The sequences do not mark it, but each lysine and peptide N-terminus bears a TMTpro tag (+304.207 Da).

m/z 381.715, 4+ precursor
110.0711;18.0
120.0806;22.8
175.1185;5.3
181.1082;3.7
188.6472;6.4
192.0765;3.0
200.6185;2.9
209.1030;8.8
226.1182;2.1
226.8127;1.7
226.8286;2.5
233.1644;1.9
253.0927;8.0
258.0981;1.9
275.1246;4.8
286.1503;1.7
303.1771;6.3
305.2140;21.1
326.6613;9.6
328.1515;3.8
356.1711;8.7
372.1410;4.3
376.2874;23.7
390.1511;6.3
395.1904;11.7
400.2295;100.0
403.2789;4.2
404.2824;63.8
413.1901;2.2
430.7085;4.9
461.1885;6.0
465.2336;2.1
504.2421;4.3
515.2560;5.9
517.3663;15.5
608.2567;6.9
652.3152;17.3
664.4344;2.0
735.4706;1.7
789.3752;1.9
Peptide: VLFAHHDPGAR (prob. 0.99)
Theoretical neutral mass: 1522.8329 Da; Backbone bonds with an ion: 9 of 10; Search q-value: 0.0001; Protein match: Metallo-beta-lactamase superfamily protein (Bd3353, Q6MI25); Protein positions: 271-281; Organism: Bdellovibrio bacteriovorus; Precursor neutral mass: 1522.831 Da; Order not fixed by the main ion series: G9-A10
Annotated peaks: y4 at 400.2295, b1 at 404.2824, a1 at 376.2874, immonium F at 120.0806, whole tag at 305.2140, immonium H at 110.0711, y6 at 652.3152, b2 at 517.3663, y7^2 at 395.1904, y6^2 at 326.6613, int(AH) at 209.1030, int(FAH) at 356.1711, int(HD) at 253.0927, y3 at 303.1771, int(HHD) at 390.1511, int(AHHD) at 461.1885, y5 at 515.2560, y1 at 175.1185, y8^2 at 430.7085, int(HH) at 275.1246, y9^2 at 504.2421, int(AH-28) at 181.1082, y4^2 at 200.6185, int(PGA) at 226.1182, b3 at 664.4344, y7 at 789.3752, b4 at 735.4706, y3-17 at 286.1503

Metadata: The sample under study is from Bdellovibrio bacteriovorus HD100. The sample: strain: HD100 and K-12 MG1655; material: cell pellet; genotype: wild type; medium: Ca/HEPES buffer. Digestion of the proteins employed trypsin. Instrument used: Orbitrap Fusion Lumos.